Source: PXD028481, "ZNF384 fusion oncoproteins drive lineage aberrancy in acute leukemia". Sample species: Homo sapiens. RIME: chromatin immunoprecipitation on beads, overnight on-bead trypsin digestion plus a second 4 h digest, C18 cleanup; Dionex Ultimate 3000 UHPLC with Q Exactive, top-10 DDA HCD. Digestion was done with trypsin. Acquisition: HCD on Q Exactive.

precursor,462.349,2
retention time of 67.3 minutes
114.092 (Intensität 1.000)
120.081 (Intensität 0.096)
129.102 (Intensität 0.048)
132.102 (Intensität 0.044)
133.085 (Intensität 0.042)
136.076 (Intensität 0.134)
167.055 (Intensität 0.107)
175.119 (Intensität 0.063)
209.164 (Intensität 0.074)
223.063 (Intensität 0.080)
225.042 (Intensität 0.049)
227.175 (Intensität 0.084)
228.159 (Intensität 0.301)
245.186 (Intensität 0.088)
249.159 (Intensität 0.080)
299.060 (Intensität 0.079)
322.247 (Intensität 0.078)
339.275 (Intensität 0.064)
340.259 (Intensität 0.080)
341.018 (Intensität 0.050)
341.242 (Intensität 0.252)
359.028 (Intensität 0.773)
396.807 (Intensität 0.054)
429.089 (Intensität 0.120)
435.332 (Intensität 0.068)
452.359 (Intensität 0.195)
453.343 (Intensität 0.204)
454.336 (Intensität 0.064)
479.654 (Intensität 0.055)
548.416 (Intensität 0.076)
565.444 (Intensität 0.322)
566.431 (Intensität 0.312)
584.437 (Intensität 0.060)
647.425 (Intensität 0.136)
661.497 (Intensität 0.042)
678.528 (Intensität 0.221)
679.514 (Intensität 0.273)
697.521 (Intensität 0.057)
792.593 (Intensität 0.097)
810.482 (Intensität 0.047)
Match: unassigned
Precursor neutral mass: 922.683 Da